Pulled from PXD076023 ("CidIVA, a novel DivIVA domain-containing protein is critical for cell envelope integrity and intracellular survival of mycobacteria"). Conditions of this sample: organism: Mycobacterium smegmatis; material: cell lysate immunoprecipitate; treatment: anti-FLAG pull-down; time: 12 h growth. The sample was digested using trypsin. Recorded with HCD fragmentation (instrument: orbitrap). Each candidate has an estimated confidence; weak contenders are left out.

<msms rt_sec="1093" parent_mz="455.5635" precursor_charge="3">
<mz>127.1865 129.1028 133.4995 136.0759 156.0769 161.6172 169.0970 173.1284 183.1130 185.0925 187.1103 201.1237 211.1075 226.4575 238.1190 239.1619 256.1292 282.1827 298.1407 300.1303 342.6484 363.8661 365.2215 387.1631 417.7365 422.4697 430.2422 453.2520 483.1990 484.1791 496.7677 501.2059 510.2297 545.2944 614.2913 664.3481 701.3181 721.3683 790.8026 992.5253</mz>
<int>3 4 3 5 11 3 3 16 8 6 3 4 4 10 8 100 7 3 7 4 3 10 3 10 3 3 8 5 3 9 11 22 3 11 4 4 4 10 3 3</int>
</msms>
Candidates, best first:
#1 GSMPSALGPHPSAR, very strong
Modifications: none; Formula: C57H93N19O18S; Precursor mass error: +1.5 ppm; Cleavages seen: 7 of 13; Measured neutral mass: 1363.669 Da
Marked peaks:
| m/z | ion |
|---|---|
| 430.2422 | y4+ |
| 664.3481 | y6+ |
| 721.3683 | y7+ |
| 417.7365 | y8++ |
| 453.2520 | y9++ |
| 992.5253 | y10+ |
| 496.7677 | y10++ |
| 545.2944 | y11++ |
| 363.8661 | y11+++ |
| 701.3181 | b8+ |